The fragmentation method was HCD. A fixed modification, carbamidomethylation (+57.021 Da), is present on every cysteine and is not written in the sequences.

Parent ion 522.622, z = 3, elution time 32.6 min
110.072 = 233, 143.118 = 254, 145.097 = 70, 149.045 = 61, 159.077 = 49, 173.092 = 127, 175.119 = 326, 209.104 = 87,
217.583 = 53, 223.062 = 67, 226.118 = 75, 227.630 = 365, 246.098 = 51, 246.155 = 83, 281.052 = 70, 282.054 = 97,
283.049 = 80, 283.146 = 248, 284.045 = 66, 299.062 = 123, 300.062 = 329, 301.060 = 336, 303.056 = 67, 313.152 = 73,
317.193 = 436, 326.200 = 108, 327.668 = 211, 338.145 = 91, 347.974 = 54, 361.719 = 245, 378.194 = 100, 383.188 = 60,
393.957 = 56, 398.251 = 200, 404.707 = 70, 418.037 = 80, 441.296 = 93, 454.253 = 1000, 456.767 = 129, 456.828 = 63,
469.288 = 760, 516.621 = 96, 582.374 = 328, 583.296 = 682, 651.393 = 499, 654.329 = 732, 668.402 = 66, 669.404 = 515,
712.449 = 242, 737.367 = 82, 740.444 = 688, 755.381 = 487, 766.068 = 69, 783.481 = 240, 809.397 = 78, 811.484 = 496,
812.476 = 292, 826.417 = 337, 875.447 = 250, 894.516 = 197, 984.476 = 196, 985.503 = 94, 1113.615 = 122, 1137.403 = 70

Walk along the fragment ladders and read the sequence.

Converting the precursor at m/z 522.622 (3+) to neutral mass gives 1564.844 Da.

y series, reading in from the C-terminus, initial value water plus a proton (19.018):
y1 175.119: +156.101 = R
y2 246.155: +71.036 = A
y3 317.193: +71.038 = A
y4 454.253: +137.060 = H
y5 583.296: +129.043 = E
y6 654.329: +71.033 = A
y7 755.381: +101.052 = T
y8 826.417: +71.036 = A
y10 984.476: +158.059 = a gap that fits A + S, or G + T (order open)
Remaining mass between the last y ion and MH+: 581.38 = an unread stretch

From the N-terminus, the b series, with one proton (1.007) as its origin:
b? 398.251: +397.244 = an unread stretch
b? 469.288: +71.037 = A
b? 582.374: +113.086 = L/I
b? 669.404: +87.030 = S
b? 740.444: +71.040 = A
b? 811.484: +71.040 = A

Combined: [397.244]ALSAATAEHAAR. These steps give only the mass of each gap. I and L are not distinguished.

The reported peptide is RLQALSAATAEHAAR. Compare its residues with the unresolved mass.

397.244 Da is RLQ, whose residues add up to 397.244.
Its calculated mass is 1564.843 Da, and the precursor gives 1564.844.

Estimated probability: 99%
Ion assignments:
- imm H, 110.072
- int AT-CO, 145.097
- int SA, 159.077
- int AT, 173.092
- y1, 175.119
- int HA, 209.104
- y4++, 227.630
- y2, 246.155
- y5-H2O++, 283.146
- y3, 317.193
- b6-H2O++, 326.200
- y6++, 327.668
- int AEH, 338.145
- b7-H2O++, 361.719
- y7++, 378.194
- b3, 398.251
- y8-H2O++, 404.707
- a4, 441.296
- y4, 454.253
- b9++, 456.767
- b4, 469.288
- precursor-H2O+++, 516.621
- b5, 582.374
- y5, 583.296
- b6-H2O, 651.393
- y6, 654.329
- b6, 669.404
- a7, 712.449
- y7-H2O, 737.367
- b7, 740.444
- y7, 755.381
- a8, 783.481
- y8-NH3, 809.397
- b8, 811.484
- y8, 826.417
- b9-H2O, 894.516
- y10, 984.476